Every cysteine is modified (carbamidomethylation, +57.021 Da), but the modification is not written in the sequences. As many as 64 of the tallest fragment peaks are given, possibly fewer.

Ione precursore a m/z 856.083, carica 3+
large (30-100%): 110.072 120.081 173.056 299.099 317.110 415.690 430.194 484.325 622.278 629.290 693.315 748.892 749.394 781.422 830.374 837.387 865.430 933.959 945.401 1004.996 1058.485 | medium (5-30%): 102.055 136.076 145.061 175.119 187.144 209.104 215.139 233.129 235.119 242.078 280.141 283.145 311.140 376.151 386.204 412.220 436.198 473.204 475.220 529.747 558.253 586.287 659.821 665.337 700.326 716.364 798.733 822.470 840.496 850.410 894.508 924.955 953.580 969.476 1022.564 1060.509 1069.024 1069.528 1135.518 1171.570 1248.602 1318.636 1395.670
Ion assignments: 175.119 -> y1, 436.198 -> y3, 622.278 -> y4, 693.315 -> y5, 830.374 -> y6, 415.690 -> y6²⁺, 945.401 -> y7, 473.204 -> y7²⁺, 1058.485 -> y8, 529.747 -> y8²⁺, 1171.570 -> y9, 586.287 -> y9²⁺, 1318.636 -> y10, 659.821 -> y10²⁺, 716.364 -> y11²⁺, 865.430 -> y14²⁺, 933.959 -> y15²⁺, 969.476 -> y16²⁺, 1004.996 -> y17²⁺, 1069.024 -> y18²⁺, 798.733 -> y21³⁺, 173.056 -> b1, 317.110 -> b3, 430.194 -> b4, 558.253 -> b5, 629.290 -> b6, 700.326 -> b7, 837.387 -> b8, 1135.518 -> b11, 1248.602 -> b12, 1395.670 -> b13, 924.955 -> y15-H2O²⁺, 1060.509 -> y18-NH3²⁺, 242.078 -> b2-H2O, 299.099 -> b3-H2O, 145.061 -> a1, 850.410 -> p-NH3³⁺, 209.104 -> AH internal, 235.119 -> HP internal, 280.141 -> AAH internal, 386.204 -> SGLQ internal, 412.220 -> PNSI internal, 102.055 -> imm(E), 110.072 -> imm(H), 120.081 -> imm(F), 1069.528 -> y18²⁺+i
Rank 1: (+43.01)-ESGLQAAHPNSIFLIDHAWTCR [0.99]
Modifications: carbamylation on the N-terminus
Residues whose order the peaks leave open: S2-G3, P9-S11, T20-C21

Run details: Organism: Homo sapiens. Sample conditions: clinical group: histologically normal; time: adult; material: CD4+ T cells; extract: basic reversed-phase peptide fractionation; method: basic reversed-phase fractionation, LTQ Orbitrap Velos; fraction: 01. For digestion, trypsin was used. Peptides were fragmented with HCD.